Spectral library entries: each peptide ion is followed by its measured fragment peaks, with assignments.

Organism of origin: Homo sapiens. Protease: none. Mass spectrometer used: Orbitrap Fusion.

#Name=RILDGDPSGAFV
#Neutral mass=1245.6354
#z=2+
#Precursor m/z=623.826
#Peak m/z	rel_int	Annotation
118.086	17	y1
120.081	310	immonium F
129.102	11
173.481	14
201.123	17	internal-LD-CO
219.113	11	internal-AF
224.103	15
225.171	22
229.119	30	internal-LD
265.155	194	y2
333.155	19
383.276	20	b3
456.233	16	b9 2+
460.219	11	internal-PSGAF
481.277	25	b4-NH3
498.304	108	b4
555.326	24	b5
561.290	14
572.351	11
577.299	47	y6
581.342	16
598.367	30
652.341	26	b6-H2O
653.326	55	b6-NH3
670.352	479	b6
836.426	40	b8-H2O
854.436	43	b8
883.463	20	a9
893.445	72	b9-H2O
904.427	17
911.458	204	b9
954.500	179	a10
982.496	1000	b10
1017.509	28
1101.565	76	a11
1129.562	467	b11
1228.631	136
1246.638	683	prec
//
How sure: 99%